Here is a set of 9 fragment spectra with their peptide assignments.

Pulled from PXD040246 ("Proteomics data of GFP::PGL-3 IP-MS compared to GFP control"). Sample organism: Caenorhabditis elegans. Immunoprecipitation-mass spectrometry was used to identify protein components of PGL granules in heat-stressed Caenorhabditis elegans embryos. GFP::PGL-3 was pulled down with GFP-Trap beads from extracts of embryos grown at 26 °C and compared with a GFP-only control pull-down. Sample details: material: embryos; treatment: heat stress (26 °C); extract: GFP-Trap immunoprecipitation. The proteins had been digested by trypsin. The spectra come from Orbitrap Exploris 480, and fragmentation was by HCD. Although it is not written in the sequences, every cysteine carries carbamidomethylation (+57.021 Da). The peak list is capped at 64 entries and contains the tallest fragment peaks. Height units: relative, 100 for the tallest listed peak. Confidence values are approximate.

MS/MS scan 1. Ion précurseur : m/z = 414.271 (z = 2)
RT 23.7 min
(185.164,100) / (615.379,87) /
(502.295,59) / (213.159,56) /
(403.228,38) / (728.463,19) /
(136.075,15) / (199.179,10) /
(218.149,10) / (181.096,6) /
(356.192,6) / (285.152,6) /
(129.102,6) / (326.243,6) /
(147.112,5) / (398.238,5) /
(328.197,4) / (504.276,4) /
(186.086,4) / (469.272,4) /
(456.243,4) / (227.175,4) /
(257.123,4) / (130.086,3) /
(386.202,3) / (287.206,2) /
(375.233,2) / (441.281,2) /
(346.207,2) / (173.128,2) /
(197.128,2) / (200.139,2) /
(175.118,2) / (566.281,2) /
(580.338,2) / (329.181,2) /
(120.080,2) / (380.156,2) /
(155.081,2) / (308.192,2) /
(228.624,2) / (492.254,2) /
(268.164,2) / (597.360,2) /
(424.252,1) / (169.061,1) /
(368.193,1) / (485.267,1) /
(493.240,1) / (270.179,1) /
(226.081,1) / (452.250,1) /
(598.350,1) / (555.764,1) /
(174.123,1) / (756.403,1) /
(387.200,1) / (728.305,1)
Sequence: VLIVGQAK
Confidence: very high
Chemical formula: C38H70N10O10 | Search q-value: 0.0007 | Species: Caenorhabditis elegans | Measured neutral mass: 826.527 Da
Interpreted peaks:
(185.164,100) a2 / (615.379,87) y6 /
(502.295,59) y5 / (213.159,56) b2 /
(403.228,38) y4 / (728.463,19) y7 /
(136.075,15) ? / (199.179,10) internal LI-CO /
(218.149,10) y2 / (181.096,6) ? /
(356.192,6) internal VGQA / (285.152,6) internal VGQ /
(129.102,6) y1-H2O / (326.243,6) b3 /
(147.112,5) y1 / (398.238,5) internal IVGQ /
(328.197,4) y3-H2O / (504.276,4) ? /
(186.086,4) internal GQ / (469.272,4) ? /
(456.243,4) ? / (227.175,4) internal LI /
(257.123,4) internal GQA / (130.086,3) y1-NH3 /
(386.202,3) y4-NH3 / (287.206,2) ? /
(375.233,2) ? / (441.281,2) ? /
(346.207,2) y3 / (173.128,2) ? /
(197.128,2) ? / (200.139,2) y2-H2O /
(175.118,2) ? / (566.281,2) ? /
(580.338,2) ? / (329.181,2) y3-NH3 /
(120.080,2) ? / (380.156,2) ? /
(155.081,2) ? / (308.192,2) y6^2 /
(228.624,2) ? / (492.254,2) ? /
(268.164,2) ? / (597.360,2) ? /
(424.252,1) ? / (169.061,1) ? /
(368.193,1) ? / (485.267,1) y5-NH3 /
(493.240,1) ? / (270.179,1) internal IVG /
(226.081,1) ? / (452.250,1) ? /
(598.350,1) y6-NH3 / (555.764,1) ? /
(174.123,1) ? / (756.403,1) ? /
(387.200,1) ? / (728.305,1) ?

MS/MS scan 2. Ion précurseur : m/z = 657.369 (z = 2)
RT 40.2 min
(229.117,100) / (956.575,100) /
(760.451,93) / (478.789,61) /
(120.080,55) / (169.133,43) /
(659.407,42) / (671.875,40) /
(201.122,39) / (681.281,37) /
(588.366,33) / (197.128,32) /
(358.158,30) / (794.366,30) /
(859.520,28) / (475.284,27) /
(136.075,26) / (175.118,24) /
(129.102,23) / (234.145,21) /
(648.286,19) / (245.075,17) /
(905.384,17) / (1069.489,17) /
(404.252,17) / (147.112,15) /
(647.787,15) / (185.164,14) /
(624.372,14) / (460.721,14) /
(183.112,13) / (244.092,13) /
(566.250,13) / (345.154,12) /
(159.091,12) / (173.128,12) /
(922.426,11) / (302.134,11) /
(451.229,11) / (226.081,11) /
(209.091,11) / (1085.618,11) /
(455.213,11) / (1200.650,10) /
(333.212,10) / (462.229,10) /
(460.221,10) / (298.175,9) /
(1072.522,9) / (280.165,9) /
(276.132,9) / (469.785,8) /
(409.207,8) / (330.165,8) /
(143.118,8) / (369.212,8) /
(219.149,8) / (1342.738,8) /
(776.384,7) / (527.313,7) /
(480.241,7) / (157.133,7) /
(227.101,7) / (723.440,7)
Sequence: LDEPVTAIAAVSK
Confidence: very high
Chemical formula: C58H100N14O20 | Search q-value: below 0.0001 | Species: Caenorhabditis elegans | Measured neutral mass: 1312.723 Da
Interpreted peaks:
(229.117,100) b2 / (956.575,100) y10 /
(760.451,93) y8 / (478.789,61) y10^2 /
(120.080,55) ? / (169.133,43) internal PV-CO /
(659.407,42) y7 / (671.875,40) ? /
(201.122,39) a2 / (681.281,37) ? /
(588.366,33) y6 / (197.128,32) internal PV /
(358.158,30) b3 / (794.366,30) ? /
(859.520,28) y9 / (475.284,27) y5 /
(136.075,26) ? / (175.118,24) ? /
(129.102,23) y1-H2O / (234.145,21) y2 /
(648.286,19) ? / (245.075,17) internal DE /
(905.384,17) ? / (1069.489,17) ? /
(404.252,17) y4 / (147.112,15) y1 /
(647.787,15) ? / (185.164,14) ? /
(624.372,14) ? / (460.721,14) ? /
(183.112,13) ? / (244.092,13) ? /
(566.250,13) ? / (345.154,12) ? /
(159.091,12) ? / (173.128,12) ? /
(922.426,11) ? / (302.134,11) ? /
(451.229,11) ? / (226.081,11) ? /
(209.091,11) internal EP-H2O / (1085.618,11) y11 /
(455.213,11) b4 / (1200.650,10) y12 /
(333.212,10) y3 / (462.229,10) ? /
(460.221,10) ? / (298.175,9) internal PVT /
(1072.522,9) ? / (280.165,9) internal PVT-H2O /
(276.132,9) ? / (469.785,8) y10-H2O^2 /
(409.207,8) ? / (330.165,8) a3 /
(143.118,8) ? / (369.212,8) internal PVTA /
(219.149,8) ? / (1342.738,8) ? /
(776.384,7) ? / (527.313,7) ? /
(480.241,7) ? / (157.133,7) ? /
(227.101,7) internal EP / (723.440,7) ?

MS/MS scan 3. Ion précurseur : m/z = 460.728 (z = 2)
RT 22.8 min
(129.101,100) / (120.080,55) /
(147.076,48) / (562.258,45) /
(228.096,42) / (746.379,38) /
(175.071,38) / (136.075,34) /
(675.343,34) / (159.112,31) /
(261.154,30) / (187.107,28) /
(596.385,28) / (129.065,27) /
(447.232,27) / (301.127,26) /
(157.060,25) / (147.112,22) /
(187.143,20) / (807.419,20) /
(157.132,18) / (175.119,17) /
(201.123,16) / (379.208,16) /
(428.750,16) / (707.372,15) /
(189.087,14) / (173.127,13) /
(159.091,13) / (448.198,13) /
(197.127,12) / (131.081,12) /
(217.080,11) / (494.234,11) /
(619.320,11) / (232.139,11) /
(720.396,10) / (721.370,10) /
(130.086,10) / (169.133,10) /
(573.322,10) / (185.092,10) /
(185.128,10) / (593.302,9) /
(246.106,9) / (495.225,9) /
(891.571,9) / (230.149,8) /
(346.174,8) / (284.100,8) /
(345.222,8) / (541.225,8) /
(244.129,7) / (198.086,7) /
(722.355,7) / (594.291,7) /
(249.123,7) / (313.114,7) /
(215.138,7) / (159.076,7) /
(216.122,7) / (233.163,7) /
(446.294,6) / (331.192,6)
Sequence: SSAIDWNK
Confidence: very high
Chemical formula: C40H61N11O14 | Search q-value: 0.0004 | Measured neutral mass: 919.441 Da
Interpreted peaks:
(129.101,100) y1-H2O / (120.080,55) ? /
(147.076,48) a2 / (562.258,45) y4 /
(228.096,42) b3-H2O / (746.379,38) y6 /
(175.071,38) b2 / (136.075,34) ? /
(675.343,34) y5 / (159.112,31) ? /
(261.154,30) y2 / (187.107,28) ? /
(596.385,28) ? / (129.065,27) ? /
(447.232,27) y3 / (301.127,26) ? /
(157.060,25) b2-H2O / (147.112,22) y1 /
(187.143,20) ? / (807.419,20) ? /
(157.132,18) ? / (175.119,17) ? /
(201.123,16) ? / (379.208,16) ? /
(428.750,16) ? / (707.372,15) ? /
(189.087,14) ? / (173.127,13) ? /
(159.091,13) immonium W / (448.198,13) ? /
(197.127,12) ? / (131.081,12) ? /
(217.080,11) ? / (494.234,11) ? /
(619.320,11) ? / (232.139,11) ? /
(720.396,10) ? / (721.370,10) ? /
(130.086,10) y1-NH3 / (169.133,10) ? /
(573.322,10) ? / (185.092,10) ? /
(185.128,10) ? / (593.302,9) ? /
(246.106,9) b3 / (495.225,9) ? /
(891.571,9) ? / (230.149,8) ? /
(346.174,8) ? / (284.100,8) ? /
(345.222,8) ? / (541.225,8) ? /
(244.129,7) y2-NH3 / (198.086,7) ? /
(722.355,7) ? / (594.291,7) ? /
(249.123,7) ? / (313.114,7) ? /
(215.138,7) ? / (159.076,7) ? /
(216.122,7) ? / (233.163,7) ? /
(446.294,6) ? / (331.192,6) ?

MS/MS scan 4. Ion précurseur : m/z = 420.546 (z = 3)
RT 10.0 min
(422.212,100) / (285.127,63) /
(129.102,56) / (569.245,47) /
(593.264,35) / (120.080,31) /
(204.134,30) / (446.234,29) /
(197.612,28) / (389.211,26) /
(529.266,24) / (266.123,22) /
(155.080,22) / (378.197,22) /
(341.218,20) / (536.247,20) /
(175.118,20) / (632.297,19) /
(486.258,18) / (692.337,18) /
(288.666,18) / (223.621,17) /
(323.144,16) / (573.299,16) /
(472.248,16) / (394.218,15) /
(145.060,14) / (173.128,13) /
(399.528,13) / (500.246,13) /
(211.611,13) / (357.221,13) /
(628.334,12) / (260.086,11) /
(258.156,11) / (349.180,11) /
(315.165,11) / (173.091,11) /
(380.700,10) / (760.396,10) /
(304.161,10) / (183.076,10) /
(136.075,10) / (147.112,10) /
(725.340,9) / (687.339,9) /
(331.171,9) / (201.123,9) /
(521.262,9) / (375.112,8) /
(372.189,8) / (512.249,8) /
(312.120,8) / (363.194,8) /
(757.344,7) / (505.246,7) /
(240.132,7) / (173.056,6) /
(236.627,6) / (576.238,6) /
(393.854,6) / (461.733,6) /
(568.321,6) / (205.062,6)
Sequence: EAEAVKGEPSSR
Confidence: high
Chemical formula: C51H86N16O21 | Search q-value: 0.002 | Species: Caenorhabditis elegans | Measured neutral mass: 1258.616 Da
Interpreted peaks:
(422.212,100) ? / (285.127,63) ? /
(129.102,56) ? / (569.245,47) ? /
(593.264,35) ? / (120.080,31) ? /
(204.134,30) ? / (446.234,29) y4 /
(197.612,28) ? / (389.211,26) ? /
(529.266,24) ? / (266.123,22) ? /
(155.080,22) ? / (378.197,22) ? /
(341.218,20) ? / (536.247,20) ? /
(175.118,20) y1 / (632.297,19) y6 /
(486.258,18) ? / (692.337,18) ? /
(288.666,18) ? / (223.621,17) y4^2 /
(323.144,16) ? / (573.299,16) ? /
(472.248,16) ? / (394.218,15) ? /
(145.060,14) ? / (173.128,13) ? /
(399.528,13) ? / (500.246,13) ? /
(211.611,13) ? / (357.221,13) ? /
(628.334,12) b6 / (260.086,11) ? /
(258.156,11) ? / (349.180,11) y3 /
(315.165,11) ? / (173.091,11) a2 /
(380.700,10) y7^2 / (760.396,10) y7 /
(304.161,10) ? / (183.076,10) b2-H2O /
(136.075,10) ? / (147.112,10) ? /
(725.340,9) ? / (687.339,9) ? /
(331.171,9) y3-H2O / (201.123,9) ? /
(521.262,9) y10-H2O^2 / (375.112,8) ? /
(372.189,8) y7-NH3^2 / (512.249,8) ? /
(312.120,8) b3-H2O / (363.194,8) ? /
(757.344,7) ? / (505.246,7) ? /
(240.132,7) ? / (173.056,6) ? /
(236.627,6) ? / (576.238,6) ? /
(393.854,6) ? / (461.733,6) ? /
(568.321,6) ? / (205.062,6) ?

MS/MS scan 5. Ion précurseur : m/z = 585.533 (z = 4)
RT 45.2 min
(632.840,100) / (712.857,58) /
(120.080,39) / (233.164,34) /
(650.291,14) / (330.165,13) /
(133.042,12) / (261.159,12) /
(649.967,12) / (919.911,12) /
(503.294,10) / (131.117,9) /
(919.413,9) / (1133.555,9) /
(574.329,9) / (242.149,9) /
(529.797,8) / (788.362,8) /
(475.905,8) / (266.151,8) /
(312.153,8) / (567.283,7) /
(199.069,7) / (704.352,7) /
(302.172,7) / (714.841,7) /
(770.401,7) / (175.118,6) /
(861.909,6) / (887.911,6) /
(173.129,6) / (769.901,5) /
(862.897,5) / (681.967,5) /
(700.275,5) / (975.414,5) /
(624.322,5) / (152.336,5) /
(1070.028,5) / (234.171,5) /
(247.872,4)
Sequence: LFLQDFM(ox)TGHPEDAFAAERK
Confidence: high
Chemical formula: C105H155N27O32S | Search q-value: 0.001 | Species: Caenorhabditis elegans | Measured neutral mass: 2338.103 Da
Interpreted peaks:
(632.840,100) ? / (712.857,58) ? /
(120.080,39) immonium F / (233.164,34) a2 /
(650.291,14) ? / (330.165,13) ? /
(133.042,12) ? / (261.159,12) b2 /
(649.967,12) ? / (919.911,12) y16^2+i /
(503.294,10) y4 / (131.117,9) ? /
(919.413,9) y16^2 / (1133.555,9) y10 /
(574.329,9) y5 / (242.149,9) ? /
(529.797,8) ? / (788.362,8) y14^2 /
(475.905,8) ? / (266.151,8) ? /
(312.153,8) ? / (567.283,7) y10^2 /
(199.069,7) ? / (704.352,7) ? /
(302.172,7) ? / (714.841,7) y13^2 /
(770.401,7) ? / (175.118,6) ? /
(861.909,6) y15^2 / (887.911,6) ? /
(173.129,6) ? / (769.901,5) ? /
(862.897,5) ? / (681.967,5) ? /
(700.275,5) ? / (975.414,5) ? /
(624.322,5) ? / (152.336,5) ? /
(1070.028,5) ? / (234.171,5) ? /
(247.872,4) ?

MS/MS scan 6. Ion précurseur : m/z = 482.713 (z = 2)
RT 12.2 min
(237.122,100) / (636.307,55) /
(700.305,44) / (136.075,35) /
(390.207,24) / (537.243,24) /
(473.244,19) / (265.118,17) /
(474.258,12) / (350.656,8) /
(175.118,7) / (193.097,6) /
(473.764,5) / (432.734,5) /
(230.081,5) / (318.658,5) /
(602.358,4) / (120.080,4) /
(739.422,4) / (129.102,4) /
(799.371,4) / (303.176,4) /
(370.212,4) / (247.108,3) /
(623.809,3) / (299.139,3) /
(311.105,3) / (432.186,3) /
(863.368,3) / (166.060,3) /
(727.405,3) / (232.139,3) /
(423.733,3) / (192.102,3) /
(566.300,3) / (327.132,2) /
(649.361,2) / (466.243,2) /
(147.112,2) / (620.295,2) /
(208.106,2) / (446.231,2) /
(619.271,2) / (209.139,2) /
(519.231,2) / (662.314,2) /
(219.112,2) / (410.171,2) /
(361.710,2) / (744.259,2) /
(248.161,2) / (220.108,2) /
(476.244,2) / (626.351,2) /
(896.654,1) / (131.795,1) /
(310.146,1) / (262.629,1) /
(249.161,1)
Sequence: TYYM(ox)SAGR
Confidence: very high
Chemical formula: C41H61N11O14S | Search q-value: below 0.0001 | Species: Caenorhabditis elegans | Measured neutral mass: 963.411 Da
Interpreted peaks:
(237.122,100) a2 / (636.307,55) y6-CH4SO /
(700.305,44) y6 / (136.075,35) immonium Y /
(390.207,24) y4 / (537.243,24) y5 /
(473.244,19) y5-CH4SO / (265.118,17) b2 /
(474.258,12) ? / (350.656,8) y6^2 /
(175.118,7) y1 / (193.097,6) ? /
(473.764,5) ? / (432.734,5) ? /
(230.081,5) ? / (318.658,5) y6-CH4SO^2 /
(602.358,4) ? / (120.080,4) ? /
(739.422,4) ? / (129.102,4) ? /
(799.371,4) y7-CH4SO / (303.176,4) y3 /
(370.212,4) ? / (247.108,3) b2-H2O /
(623.809,3) ? / (299.139,3) internal YY-CO /
(311.105,3) internal YM(ox) / (432.186,3) y7^2 /
(863.368,3) y7 / (166.060,3) ? /
(727.405,3) ? / (232.139,3) y2 /
(423.733,3) ? / (192.102,3) ? /
(566.300,3) ? / (327.132,2) internal YY /
(649.361,2) ? / (466.243,2) ? /
(147.112,2) ? / (620.295,2) ? /
(208.106,2) ? / (446.231,2) ? /
(619.271,2) ? / (209.139,2) ? /
(519.231,2) y5-H2O / (662.314,2) ? /
(219.112,2) ? / (410.171,2) b3-H2O /
(361.710,2) ? / (744.259,2) ? /
(248.161,2) ? / (220.108,2) ? /
(476.244,2) ? / (626.351,2) ? /
(896.654,1) ? / (131.795,1) ? /
(310.146,1) ? / (262.629,1) ? /
(249.161,1) ?

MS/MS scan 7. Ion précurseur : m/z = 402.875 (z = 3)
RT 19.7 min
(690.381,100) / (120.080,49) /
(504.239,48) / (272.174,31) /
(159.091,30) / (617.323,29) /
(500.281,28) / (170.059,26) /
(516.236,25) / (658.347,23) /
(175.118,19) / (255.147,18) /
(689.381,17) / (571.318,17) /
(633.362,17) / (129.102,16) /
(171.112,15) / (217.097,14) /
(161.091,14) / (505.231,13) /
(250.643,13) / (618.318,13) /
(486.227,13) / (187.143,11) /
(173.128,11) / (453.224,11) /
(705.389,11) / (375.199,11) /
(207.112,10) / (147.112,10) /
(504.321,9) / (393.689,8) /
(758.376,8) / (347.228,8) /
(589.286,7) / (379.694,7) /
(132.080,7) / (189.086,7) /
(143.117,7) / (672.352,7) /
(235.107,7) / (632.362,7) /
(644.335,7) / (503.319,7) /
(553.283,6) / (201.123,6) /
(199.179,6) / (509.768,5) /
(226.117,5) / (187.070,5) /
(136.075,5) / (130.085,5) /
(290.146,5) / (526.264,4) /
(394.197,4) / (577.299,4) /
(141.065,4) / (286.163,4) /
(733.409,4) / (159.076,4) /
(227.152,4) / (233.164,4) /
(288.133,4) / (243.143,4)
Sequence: TSLFNKPEDR
Confidence: very high
Chemical formula: C52H83N15O18 | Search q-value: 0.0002 | Species: Caenorhabditis elegans | Measured neutral mass: 1205.603 Da
Interpreted peaks:
(690.381,100) ? / (120.080,49) immonium F /
(504.239,48) ? / (272.174,31) ? /
(159.091,30) ? / (617.323,29) ? /
(500.281,28) ? / (170.059,26) ? /
(516.236,25) y4 / (658.347,23) ? /
(175.118,19) y1 / (255.147,18) ? /
(689.381,17) ? / (571.318,17) ? /
(633.362,17) ? / (129.102,16) ? /
(171.112,15) ? / (217.097,14) ? /
(161.091,14) a2 / (505.231,13) ? /
(250.643,13) ? / (618.318,13) ? /
(486.227,13) ? / (187.143,11) ? /
(173.128,11) ? / (453.224,11) y7^2 /
(705.389,11) ? / (375.199,11) ? /
(207.112,10) ? / (147.112,10) ? /
(504.321,9) ? / (393.689,8) ? /
(758.376,8) y6 / (347.228,8) ? /
(589.286,7) ? / (379.694,7) y6^2 /
(132.080,7) ? / (189.086,7) b2 /
(143.117,7) ? / (672.352,7) ? /
(235.107,7) ? / (632.362,7) ? /
(644.335,7) y5 / (503.319,7) ? /
(553.283,6) y9^2 / (201.123,6) ? /
(199.179,6) ? / (509.768,5) y8^2 /
(226.117,5) ? / (187.070,5) ? /
(136.075,5) ? / (130.085,5) ? /
(290.146,5) y2 / (526.264,4) ? /
(394.197,4) ? / (577.299,4) ? /
(141.065,4) ? / (286.163,4) ? /
(733.409,4) ? / (159.076,4) ? /
(227.152,4) ? / (233.164,4) ? /
(288.133,4) ? / (243.143,4) ?

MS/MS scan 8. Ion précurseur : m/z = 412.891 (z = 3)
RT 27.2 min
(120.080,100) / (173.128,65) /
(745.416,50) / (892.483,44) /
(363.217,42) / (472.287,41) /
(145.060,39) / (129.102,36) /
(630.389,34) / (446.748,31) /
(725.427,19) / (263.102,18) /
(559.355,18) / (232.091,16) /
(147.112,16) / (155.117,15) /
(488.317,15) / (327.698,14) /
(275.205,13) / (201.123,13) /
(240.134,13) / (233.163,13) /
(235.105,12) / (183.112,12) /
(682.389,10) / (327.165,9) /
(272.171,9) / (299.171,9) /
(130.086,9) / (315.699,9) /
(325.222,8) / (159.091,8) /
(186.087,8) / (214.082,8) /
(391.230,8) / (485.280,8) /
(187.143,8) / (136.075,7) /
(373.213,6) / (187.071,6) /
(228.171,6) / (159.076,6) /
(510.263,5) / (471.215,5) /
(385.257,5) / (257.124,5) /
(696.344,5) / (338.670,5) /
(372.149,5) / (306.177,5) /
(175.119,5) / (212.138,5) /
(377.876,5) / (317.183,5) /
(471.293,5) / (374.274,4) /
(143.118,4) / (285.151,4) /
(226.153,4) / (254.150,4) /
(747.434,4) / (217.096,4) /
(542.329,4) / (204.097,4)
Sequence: SGSIFDAANVKK
Confidence: very high
Chemical formula: C54H89N15O18 | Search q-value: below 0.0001 | Species: Caenorhabditis elegans | Measured neutral mass: 1235.651 Da
Interpreted peaks:
(120.080,100) immonium F / (173.128,65) internal SI-CO /
(745.416,50) y7 / (892.483,44) y8 /
(363.217,42) ? / (472.287,41) ? /
(145.060,39) b2 / (129.102,36) y1-H2O /
(630.389,34) y6 / (446.748,31) y8^2 /
(725.427,19) ? / (263.102,18) internal FD /
(559.355,18) y5 / (232.091,16) b3 /
(147.112,16) y1 / (155.117,15) ? /
(488.317,15) y4 / (327.698,14) ? /
(275.205,13) y2 / (201.123,13) internal SI /
(240.134,13) ? / (233.163,13) ? /
(235.105,12) internal FD-CO / (183.112,12) internal SI-H2O /
(682.389,10) ? / (327.165,9) b4-H2O /
(272.171,9) ? / (299.171,9) ? /
(130.086,9) y1-NH3 / (315.699,9) y6^2 /
(325.222,8) ? / (159.091,8) ? /
(186.087,8) internal AN / (214.082,8) b3-H2O /
(391.230,8) ? / (485.280,8) ? /
(187.143,8) ? / (136.075,7) ? /
(373.213,6) y7^2 / (187.071,6) internal DA /
(228.171,6) internal VK / (159.076,6) internal DA-CO /
(510.263,5) ? / (471.215,5) ? /
(385.257,5) ? / (257.124,5) internal AAN /
(696.344,5) ? / (338.670,5) ? /
(372.149,5) internal DAAN / (306.177,5) ? /
(175.119,5) ? / (212.138,5) ? /
(377.876,5) ? / (317.183,5) ? /
(471.293,5) y4-NH3 / (374.274,4) y3 /
(143.118,4) ? / (285.151,4) ? /
(226.153,4) ? / (254.150,4) ? /
(747.434,4) ? / (217.096,4) ? /
(542.329,4) y5-NH3 / (204.097,4) a3

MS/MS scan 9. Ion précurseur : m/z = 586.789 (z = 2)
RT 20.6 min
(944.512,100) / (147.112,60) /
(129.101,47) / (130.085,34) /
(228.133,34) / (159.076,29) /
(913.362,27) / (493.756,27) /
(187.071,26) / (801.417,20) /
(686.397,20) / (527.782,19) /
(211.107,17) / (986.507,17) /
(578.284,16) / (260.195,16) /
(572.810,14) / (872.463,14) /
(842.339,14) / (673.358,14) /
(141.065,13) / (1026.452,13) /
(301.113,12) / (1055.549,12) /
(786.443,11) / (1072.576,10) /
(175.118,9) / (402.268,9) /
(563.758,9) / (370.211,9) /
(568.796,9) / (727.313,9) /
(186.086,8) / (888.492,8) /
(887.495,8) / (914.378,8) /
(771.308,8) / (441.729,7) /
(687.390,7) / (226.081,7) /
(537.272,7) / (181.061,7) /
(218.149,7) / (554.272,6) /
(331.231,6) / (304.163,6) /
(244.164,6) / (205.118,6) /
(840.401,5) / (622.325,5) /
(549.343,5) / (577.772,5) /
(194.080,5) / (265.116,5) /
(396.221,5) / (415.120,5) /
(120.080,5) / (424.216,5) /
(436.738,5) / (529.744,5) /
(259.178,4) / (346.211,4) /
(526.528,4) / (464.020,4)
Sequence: GENADHFAALK
Confidence: very high
Chemical formula: C51H77N15O17 | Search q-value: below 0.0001 | Species: Caenorhabditis elegans | Measured neutral mass: 1171.563 Da
Interpreted peaks:
(944.512,100) ? / (147.112,60) y1 /
(129.101,47) y1-H2O / (130.085,34) y1-NH3 /
(228.133,34) ? / (159.076,29) a2 /
(913.362,27) b9 / (493.756,27) y9^2 /
(187.071,26) b2 / (801.417,20) y7 /
(686.397,20) y6 / (527.782,19) ? /
(211.107,17) ? / (986.507,17) y9 /
(578.284,16) parent-NH3^2 / (260.195,16) y2 /
(572.810,14) ? / (872.463,14) y8 /
(842.339,14) b8 / (673.358,14) ? /
(141.065,13) ? / (1026.452,13) b10 /
(301.113,12) b3 / (1055.549,12) ? /
(786.443,11) ? / (1072.576,10) ? /
(175.118,9) ? / (402.268,9) y4 /
(563.758,9) ? / (370.211,9) ? /
(568.796,9) ? / (727.313,9) ? /
(186.086,8) internal NA / (888.492,8) ? /
(887.495,8) ? / (914.378,8) ? /
(771.308,8) b7 / (441.729,7) ? /
(687.390,7) ? / (226.081,7) ? /
(537.272,7) ? / (181.061,7) ? /
(218.149,7) ? / (554.272,6) ? /
(331.231,6) y3 / (304.163,6) ? /
(244.164,6) ? / (205.118,6) ? /
(840.401,5) ? / (622.325,5) ? /
(549.343,5) y5 / (577.772,5) parent-H2O^2 /
(194.080,5) ? / (265.116,5) ? /
(396.221,5) ? / (415.120,5) ? /
(120.080,5) immonium F / (424.216,5) ? /
(436.738,5) y8^2 / (529.744,5) ? /
(259.178,4) ? / (346.211,4) ? /
(526.528,4) ? / (464.020,4) ?